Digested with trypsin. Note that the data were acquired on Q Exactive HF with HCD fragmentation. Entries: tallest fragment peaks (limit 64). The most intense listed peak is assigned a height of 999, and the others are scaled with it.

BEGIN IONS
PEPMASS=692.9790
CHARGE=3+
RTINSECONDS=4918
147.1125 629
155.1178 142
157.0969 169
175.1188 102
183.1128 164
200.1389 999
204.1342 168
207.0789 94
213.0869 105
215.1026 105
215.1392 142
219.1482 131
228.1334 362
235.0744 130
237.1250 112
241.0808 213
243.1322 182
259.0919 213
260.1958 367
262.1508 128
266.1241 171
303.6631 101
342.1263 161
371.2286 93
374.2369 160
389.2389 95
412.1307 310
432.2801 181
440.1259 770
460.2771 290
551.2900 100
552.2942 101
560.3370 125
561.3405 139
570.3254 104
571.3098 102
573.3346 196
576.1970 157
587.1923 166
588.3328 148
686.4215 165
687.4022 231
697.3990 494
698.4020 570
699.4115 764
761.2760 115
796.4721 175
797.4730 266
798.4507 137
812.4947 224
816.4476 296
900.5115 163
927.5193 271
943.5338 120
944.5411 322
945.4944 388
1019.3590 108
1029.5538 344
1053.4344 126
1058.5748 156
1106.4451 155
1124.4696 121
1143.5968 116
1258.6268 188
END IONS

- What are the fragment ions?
  y1 147.1125; y8 945.4944; y2 260.1958; y7 816.4476; y4 460.2771; y6 687.4022; internal PDE 342.1263; b5 576.1970; y9 1058.5748; y5 588.3328; b2 235.0744; b7 761.2760; b9 1019.3590; y5-H2O 570.3254; y5-NH3 571.3098; y3 389.2389; a2 207.0789; y3-H2O 371.2286

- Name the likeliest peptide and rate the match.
  * M[Oxidation]SPDEGQEELEEVQAELK (99%)

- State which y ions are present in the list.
  y1, y2, y3, y4, y5, y6, y7, y8 and y9.

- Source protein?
  Putative divalent cation/proton antiporter TMEM165 (TMEM165, Q9HC07, Homo sapiens), residues 181 to 198.